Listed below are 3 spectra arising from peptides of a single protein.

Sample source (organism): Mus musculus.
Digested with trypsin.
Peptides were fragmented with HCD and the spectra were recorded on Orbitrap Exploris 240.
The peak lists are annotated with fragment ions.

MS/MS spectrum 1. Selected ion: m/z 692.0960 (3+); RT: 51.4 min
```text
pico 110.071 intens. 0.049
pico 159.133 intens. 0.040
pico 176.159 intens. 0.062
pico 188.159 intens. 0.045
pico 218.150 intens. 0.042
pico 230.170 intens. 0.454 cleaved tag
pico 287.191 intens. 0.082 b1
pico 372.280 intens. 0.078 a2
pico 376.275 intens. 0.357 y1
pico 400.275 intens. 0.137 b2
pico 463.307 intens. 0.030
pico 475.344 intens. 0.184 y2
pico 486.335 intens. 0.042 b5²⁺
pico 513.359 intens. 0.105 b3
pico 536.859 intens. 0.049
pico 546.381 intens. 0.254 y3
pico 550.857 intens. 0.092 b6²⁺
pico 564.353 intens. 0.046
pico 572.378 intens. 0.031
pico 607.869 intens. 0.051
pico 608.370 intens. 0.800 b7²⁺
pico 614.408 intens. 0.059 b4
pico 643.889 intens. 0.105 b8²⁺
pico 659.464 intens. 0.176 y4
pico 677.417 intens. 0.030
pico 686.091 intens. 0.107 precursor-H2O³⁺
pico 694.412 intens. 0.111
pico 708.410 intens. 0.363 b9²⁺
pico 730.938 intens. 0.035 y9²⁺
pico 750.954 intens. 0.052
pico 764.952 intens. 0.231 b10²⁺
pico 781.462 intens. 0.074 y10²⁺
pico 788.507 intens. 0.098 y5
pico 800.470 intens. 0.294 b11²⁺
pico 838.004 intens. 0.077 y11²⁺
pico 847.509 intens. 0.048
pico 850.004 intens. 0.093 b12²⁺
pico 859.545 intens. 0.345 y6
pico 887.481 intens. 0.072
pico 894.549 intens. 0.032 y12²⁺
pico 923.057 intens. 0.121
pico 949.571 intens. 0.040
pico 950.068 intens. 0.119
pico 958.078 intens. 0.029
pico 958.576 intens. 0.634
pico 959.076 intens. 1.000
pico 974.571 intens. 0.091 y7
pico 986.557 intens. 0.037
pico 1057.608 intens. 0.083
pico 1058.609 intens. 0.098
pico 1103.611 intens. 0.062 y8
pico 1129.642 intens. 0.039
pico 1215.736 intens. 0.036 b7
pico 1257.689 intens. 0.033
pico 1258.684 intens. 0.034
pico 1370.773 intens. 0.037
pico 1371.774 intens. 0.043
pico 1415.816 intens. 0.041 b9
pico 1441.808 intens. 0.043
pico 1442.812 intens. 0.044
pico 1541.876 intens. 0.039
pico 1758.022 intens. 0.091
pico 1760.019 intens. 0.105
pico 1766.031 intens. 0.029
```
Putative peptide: [TMT6plex]-GILTK[TMT6plex]EDAELAVK[TMT6plex]
Certainty: almost certain

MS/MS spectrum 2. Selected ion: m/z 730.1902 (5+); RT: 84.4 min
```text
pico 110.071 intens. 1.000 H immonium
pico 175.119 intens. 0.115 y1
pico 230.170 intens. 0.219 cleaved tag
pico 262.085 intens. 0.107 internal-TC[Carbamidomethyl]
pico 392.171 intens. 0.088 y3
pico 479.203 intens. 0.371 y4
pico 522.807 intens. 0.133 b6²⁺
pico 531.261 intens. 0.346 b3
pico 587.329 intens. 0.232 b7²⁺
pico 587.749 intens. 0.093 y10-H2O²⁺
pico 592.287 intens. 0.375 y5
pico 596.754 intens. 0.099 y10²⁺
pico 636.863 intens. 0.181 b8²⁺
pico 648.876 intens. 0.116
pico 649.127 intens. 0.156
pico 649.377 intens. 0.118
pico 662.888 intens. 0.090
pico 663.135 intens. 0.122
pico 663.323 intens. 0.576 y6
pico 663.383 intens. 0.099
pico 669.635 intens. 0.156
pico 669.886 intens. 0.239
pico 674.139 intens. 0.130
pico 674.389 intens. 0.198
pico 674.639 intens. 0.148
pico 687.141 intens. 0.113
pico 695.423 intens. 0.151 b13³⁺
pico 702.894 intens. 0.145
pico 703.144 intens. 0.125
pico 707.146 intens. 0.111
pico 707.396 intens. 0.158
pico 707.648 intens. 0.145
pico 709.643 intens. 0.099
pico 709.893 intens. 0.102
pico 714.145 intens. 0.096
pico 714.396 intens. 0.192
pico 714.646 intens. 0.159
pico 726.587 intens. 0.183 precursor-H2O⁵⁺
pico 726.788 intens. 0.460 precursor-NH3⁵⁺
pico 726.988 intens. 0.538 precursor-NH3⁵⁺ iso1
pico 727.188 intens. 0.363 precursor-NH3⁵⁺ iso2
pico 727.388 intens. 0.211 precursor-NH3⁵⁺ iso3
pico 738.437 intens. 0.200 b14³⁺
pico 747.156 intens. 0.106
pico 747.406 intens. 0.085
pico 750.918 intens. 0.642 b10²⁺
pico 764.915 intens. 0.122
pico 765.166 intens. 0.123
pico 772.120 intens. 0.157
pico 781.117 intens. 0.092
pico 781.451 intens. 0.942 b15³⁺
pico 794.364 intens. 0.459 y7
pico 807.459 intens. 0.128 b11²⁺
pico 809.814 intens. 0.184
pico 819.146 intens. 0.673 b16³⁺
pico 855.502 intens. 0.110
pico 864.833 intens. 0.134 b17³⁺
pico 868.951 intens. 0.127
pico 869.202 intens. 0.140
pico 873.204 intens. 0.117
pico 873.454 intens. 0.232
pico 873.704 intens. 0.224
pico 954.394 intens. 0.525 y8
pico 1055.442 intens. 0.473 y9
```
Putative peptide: [TMT6plex]-GEDGVK[TMT6plex]EVLDILK[TMT6plex]EELHTC[Carbamidomethyl]MALSGC[Carbamidomethyl]R
Certainty: almost certain

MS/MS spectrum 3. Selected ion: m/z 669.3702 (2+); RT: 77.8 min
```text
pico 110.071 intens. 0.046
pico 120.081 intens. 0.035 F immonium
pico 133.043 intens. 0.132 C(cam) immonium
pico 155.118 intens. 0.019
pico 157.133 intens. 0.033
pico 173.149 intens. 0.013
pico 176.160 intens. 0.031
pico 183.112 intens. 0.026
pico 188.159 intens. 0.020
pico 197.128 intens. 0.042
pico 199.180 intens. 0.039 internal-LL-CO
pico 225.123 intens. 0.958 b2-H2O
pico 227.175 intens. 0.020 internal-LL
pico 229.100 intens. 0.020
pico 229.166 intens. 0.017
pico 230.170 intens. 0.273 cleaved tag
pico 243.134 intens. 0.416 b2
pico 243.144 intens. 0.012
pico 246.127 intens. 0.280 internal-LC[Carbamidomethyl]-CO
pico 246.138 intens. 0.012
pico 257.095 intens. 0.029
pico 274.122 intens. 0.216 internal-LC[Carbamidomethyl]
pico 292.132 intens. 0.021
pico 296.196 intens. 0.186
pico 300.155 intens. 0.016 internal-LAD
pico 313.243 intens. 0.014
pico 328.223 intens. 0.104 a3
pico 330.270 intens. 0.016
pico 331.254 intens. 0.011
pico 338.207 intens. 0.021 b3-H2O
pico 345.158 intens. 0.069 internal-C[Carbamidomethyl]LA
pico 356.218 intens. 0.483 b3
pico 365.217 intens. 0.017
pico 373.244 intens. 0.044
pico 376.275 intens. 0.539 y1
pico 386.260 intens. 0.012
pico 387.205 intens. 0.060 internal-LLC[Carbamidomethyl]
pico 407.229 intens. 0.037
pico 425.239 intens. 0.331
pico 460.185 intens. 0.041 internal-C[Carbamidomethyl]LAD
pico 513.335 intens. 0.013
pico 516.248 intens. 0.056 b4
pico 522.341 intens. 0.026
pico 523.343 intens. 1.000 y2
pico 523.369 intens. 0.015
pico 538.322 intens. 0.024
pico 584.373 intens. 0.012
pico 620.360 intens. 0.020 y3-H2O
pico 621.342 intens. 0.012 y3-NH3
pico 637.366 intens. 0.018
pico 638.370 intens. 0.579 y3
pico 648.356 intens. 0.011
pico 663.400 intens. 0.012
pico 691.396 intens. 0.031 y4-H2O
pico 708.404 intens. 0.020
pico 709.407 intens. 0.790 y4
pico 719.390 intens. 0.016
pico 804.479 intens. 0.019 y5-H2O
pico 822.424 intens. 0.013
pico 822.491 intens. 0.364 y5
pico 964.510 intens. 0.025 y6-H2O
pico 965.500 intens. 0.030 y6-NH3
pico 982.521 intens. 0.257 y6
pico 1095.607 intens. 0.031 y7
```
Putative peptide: [Acetyl]-SLLC[Carbamidomethyl]LADFK[TMT6plex]
Certainty: almost certain

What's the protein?
2-Hydroxyacid oxidase 2 (Hao2, Q9NYQ2).

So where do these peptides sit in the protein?
SLLCLADFK (2-10), GILTKEDAELAVK (225-237), GEDGVKEVLDILKEELHTCMALSGCR (313-338).

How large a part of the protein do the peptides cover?
48 of its 353 residues (14%).